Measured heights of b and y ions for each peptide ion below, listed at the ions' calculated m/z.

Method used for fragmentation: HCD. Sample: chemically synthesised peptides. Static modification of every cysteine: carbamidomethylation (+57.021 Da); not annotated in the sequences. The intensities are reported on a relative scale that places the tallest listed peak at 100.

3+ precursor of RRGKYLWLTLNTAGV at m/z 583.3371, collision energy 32
118.086	43	y1
175.108	71	y2
246.145	7	y3
347.193	3	y4
387.740	2	b6++
480.780	7	b7++
537.322	20	b8++
587.846	42	b9++
644.388	60	b10++
701.409	100	b11++
751.933	64	b12++
774.473	11	b6
787.452	67	b13++
788.451	11	y8
815.962	69	b14++

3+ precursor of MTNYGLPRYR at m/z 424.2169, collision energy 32
175.119	10	y1
233.095	7	b2
296.172	8	y4++
338.182	3	y2
352.714	4	y5++
381.224	18	y6++
462.756	26	y7++
519.778	68	y8++
570.301	100	y9++
591.336	9	y4
761.442	5	y6
924.505	2	y7

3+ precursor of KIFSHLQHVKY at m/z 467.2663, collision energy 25
182.081	46	y1
242.186	5	b2
307.176	9	b5++
310.176	23	y2
363.719	8	b6++
394.227	14	y6++
409.245	6	y3
427.748	6	b7++
462.756	8	y7++
496.277	19	b8++
506.272	13	y8++
545.811	49	b9++
546.303	37	y4
579.806	93	y9++
609.859	49	b10++
613.346	15	b5
636.348	100	y10++
674.362	10	y5
787.446	7	y6
854.488	3	b7
991.547	2	b8
1090.616	3	b9

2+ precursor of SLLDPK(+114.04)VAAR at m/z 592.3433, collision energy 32
175.119	4	y1
201.123	40	b2
246.156	2	y2
314.207	6	b3
317.193	7	y3
378.230	75	y6++
416.262	7	y4
429.234	5	b4
435.743	9	y7++
492.285	4	y8++
658.399	5	y5
755.452	100	y6
870.479	39	y7
983.563	19	y8

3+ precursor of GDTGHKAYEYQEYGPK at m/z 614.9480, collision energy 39
147.113	19	y1
173.056	21	b2
244.166	64	y2
274.103	4	b3
301.187	100	y3
415.693	2	b8++
442.711	1	y7++
464.250	83	y4
468.184	20	b5
480.215	3	b9++
561.746	2	b10++
593.293	49	y5
596.279	16	b6
667.316	18	b7
688.330	3	y11++
690.297	2	b12++
721.352	34	y6
756.859	1	y12++
785.370	3	y13++
830.379	9	b8
884.415	37	y7
959.422	8	b9
1013.457	13	y8
1122.485	2	b10
1176.521	9	y9
1247.558	13	y10
1375.653	4	y11

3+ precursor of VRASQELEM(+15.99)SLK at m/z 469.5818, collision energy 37
147.113	40	y1
207.627	3	b4++
256.177	25	b2
260.197	22	y2
271.656	4	b5++
312.157	2	y5++
327.214	14	b3
347.229	37	y3
368.699	1	y6++
414.246	56	b4
494.264	32	y4
542.305	100	b5
623.307	52	y5
671.347	98	b6
736.391	18	y6
784.431	7	b7
865.434	4	y7
913.474	3	b8

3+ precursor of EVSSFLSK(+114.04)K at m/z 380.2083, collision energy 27
147.113	5	y1
229.118	6	b2
238.645	3	y3++
295.187	3	y4++
368.721	13	y5++
389.251	15	y2
403.182	2	b4
412.237	4	y6++
455.753	4	y7++
476.283	100	y3
550.251	1	b5
589.367	65	y4
736.435	31	y5
823.467	5	y6
910.499	1	y7

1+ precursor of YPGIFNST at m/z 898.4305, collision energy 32
207.098	5	y2
261.123	20	b2
318.145	100	b3
431.229	39	b4
468.209	7	y4
578.297	25	b5
692.340	20	b6
735.367	50	y7
779.372	8	b7

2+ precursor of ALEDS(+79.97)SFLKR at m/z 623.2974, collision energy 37
175.119	100	y1
185.128	63	b2
303.214	30	y2
416.298	21	y3
563.366	21	y4
650.398	21	y5
817.397	19	y6

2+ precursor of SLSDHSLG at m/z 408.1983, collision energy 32
189.123	5	y2
201.123	55	b2
270.624	3	b5++
276.155	3	y3
288.155	2	b3
364.682	3	y7++
413.214	44	y4
528.241	9	y5
540.241	48	b5
615.273	100	y6
627.273	11	b6
728.357	4	y7

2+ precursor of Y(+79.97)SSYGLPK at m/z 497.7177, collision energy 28
147.113	14	y1
244.166	100	y2
331.069	15	b2
357.250	5	y3
414.271	27	y4
418.101	9	b3
577.334	19	y5
638.186	2	b5
664.366	52	y6
751.270	1	b6
751.398	26	y7

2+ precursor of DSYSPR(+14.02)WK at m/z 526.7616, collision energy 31
147.113	3	y1
203.066	16	b2
300.684	8	y4++
333.192	3	y2
344.200	14	y5++
366.130	8	b3
425.732	32	y6++
453.162	5	b4
469.248	27	y7++
503.309	3	y3
600.362	88	y4
687.394	100	y5
720.331	3	b6
850.457	41	y6
906.410	2	b7
937.489	2	y7